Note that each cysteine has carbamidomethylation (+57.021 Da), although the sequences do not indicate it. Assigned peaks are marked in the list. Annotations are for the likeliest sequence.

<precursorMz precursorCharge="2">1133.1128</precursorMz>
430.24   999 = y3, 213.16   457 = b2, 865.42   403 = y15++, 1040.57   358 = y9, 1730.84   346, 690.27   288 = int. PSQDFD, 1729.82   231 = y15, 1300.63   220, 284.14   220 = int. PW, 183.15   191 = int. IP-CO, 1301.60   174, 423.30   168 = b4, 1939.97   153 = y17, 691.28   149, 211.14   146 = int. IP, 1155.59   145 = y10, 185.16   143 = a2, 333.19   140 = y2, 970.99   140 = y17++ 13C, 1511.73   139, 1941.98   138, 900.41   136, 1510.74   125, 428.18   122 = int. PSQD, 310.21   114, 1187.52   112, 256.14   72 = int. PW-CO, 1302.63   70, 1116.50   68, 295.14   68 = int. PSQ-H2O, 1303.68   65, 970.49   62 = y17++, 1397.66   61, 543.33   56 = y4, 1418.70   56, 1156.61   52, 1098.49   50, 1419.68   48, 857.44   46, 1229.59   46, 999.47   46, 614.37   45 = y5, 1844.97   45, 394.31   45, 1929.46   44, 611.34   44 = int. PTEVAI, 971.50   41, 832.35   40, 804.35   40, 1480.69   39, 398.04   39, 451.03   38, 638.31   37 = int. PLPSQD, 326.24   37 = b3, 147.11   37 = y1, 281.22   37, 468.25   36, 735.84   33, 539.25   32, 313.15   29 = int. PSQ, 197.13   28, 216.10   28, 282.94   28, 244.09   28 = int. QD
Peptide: VLIPLPSQDFDPTEVAIPWK
ID confidence: 0.99
Monoisotopic mass: 2264.2093 Da
Mass error: +0.8 ppm
Matched intensity: 63%
Bonds covered: 11 of 19
Protein: ThiJ/PfpI family protein (pfpI, Q6MPC7)
Location: 12-31
Stretches of unproven order: V1-L2, P6-F10, P12-V15

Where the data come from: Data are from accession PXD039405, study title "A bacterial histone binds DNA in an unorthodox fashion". The sample: organism: Bdellovibrio bacteriovorus; material: cells; extract: whole cell extract; method: Q Exactive, HCD, 120 min gradient. The protease here was trypsin. Tandem mass spectra were obtained by HCD.